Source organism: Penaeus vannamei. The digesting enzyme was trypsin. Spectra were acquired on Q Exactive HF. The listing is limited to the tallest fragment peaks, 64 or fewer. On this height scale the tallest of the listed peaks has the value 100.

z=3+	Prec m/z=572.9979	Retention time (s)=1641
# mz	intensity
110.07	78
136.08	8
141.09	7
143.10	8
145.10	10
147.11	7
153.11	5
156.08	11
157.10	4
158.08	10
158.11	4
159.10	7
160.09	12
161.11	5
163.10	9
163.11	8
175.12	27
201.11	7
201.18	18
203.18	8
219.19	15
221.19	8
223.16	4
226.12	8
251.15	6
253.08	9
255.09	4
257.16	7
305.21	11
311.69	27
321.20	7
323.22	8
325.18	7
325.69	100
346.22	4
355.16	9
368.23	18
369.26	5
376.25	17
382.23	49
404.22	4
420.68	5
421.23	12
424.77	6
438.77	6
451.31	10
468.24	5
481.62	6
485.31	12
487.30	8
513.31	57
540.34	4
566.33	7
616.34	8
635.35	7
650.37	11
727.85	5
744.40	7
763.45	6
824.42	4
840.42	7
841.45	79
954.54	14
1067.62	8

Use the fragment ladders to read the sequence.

The precursor at m/z 572.9979, charge 3+, has a neutral mass of 1715.972 Da.

The y series is read from the C-terminus and starts from water plus a proton (19.018):
y1 175.12: +156.10 = R
y? 487.30: +312.18 = a gap (residues unknown)
y? 616.34: +129.04 = E
y? 744.40: +128.06 = Q
y? 841.45: +97.05 = P
y? 954.54: +113.09 = L/I
y? 1067.62: +113.08 = L/I
Delta mass, final y ion to intact peptide (MH+): 649.36 = a gap (residues unknown)

Beginning at a proton (1.007), read the b ions from the N-terminus:
b1 376.25: +375.24 = A with the terminal +304.21
b2 513.31: +137.06 = H
b3 650.37: +137.06 = H
b4 763.45: +113.08 = L/I

From these steps alone: [+304.2054]-AHHLLPQE<gap 312.18>R. Mass does not tell L from I, so L stands for either.

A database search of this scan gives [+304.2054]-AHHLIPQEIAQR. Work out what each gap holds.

IAQ weighs 312.180, for the gap of 312.18.
Total: 1715.974 Da calculated, 1715.972 Da from the precursor.

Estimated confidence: firm, 99%
Fragment matches: immonium H 110.07, y1 175.12, int. HL-CO 223.16, int. PQ 226.12, int. HL 251.15, b2++ 257.16, b3++ 325.69, int. PQE 355.16, b1 376.25, b4++ 382.23, y7++ 421.23, b5++ 438.77, int. IPQE 468.24, a2 485.31, y4 487.30, b2 513.31, y5 616.34, b3 650.37, y6 744.40, b4 763.45, y7-NH3 824.42, y7 841.45, y8 954.54, y9 1067.62